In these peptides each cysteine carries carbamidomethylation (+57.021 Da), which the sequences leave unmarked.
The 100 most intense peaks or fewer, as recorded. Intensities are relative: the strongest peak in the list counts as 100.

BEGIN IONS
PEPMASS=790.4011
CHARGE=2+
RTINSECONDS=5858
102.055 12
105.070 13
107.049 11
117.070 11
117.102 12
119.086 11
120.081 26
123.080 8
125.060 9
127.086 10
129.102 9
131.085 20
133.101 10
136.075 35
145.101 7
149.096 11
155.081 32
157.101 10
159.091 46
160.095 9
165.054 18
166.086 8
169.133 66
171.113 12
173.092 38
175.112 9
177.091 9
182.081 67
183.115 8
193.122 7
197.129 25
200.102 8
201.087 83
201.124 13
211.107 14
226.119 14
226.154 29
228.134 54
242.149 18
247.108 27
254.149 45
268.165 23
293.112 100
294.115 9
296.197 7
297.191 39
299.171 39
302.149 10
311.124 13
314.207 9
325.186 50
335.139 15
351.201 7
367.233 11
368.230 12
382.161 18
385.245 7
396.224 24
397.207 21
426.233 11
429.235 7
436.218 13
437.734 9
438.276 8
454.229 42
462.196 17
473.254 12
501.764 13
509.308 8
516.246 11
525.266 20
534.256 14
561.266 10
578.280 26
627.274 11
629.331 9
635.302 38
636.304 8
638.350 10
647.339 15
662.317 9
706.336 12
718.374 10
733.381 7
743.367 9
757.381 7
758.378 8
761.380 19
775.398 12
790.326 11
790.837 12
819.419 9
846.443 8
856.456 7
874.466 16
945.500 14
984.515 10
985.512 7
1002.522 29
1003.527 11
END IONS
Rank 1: VQAFDSLLAGPVAEY [99%]
Mods: none
Formula: C73H110N16O23
Error: -3.4 ppm
Bonds covered: 10 of 14
Protein's organism: Homo sapiens
Observed mass: 1578.788 Da
Order not fixed by the main ion series: V1-Q2, F4-D5, S6-L7, P11-V12
Fragment matches: 102.055: imm E; 120.081: imm F; 136.075: imm Y; 182.081: y1; 211.107: b2-NH3; 226.119: AGP internal; 228.134: b2; 242.149: LAG internal; 254.149: GPV internal; 268.165: PVA internal; 293.112: y2-H2O; 294.115: y2-H2O+i; 296.197: SLL-H2O internal; 299.171: b3; 311.124: y2; 314.207: SLL internal; 325.186: AGPV internal; 382.161: y3; 385.245: SLLA internal; 397.207: PVAE internal; 429.235: DSLL internal; 462.196: QAFD internal; 561.266: b5; 578.280: y5; 635.302: y6; 636.304: y6+i; 706.336: y7; 733.381: a7; 743.367: b7-H2O; 761.380: b7; 819.419: y8; 856.456: b8-H2O; 874.466: b8; 945.500: b9; 984.515: b10-H2O; 985.512: b10-H2O+i; 1002.522: b10; 1003.527: b10+i

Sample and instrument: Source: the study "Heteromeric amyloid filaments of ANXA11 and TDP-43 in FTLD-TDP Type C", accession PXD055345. Origin (species): Homo sapiens. Sample details: material: prefrontal cortex, sarkosyl-insoluble filament extract; clinical group: FTLD-TDP type C; extract: sarkosyl-insoluble, chymotrypsin digest; fraction: 4. Protease used: chymotrypsin. Instrument used: Q Exactive Plus. Fragmentation used: HCD.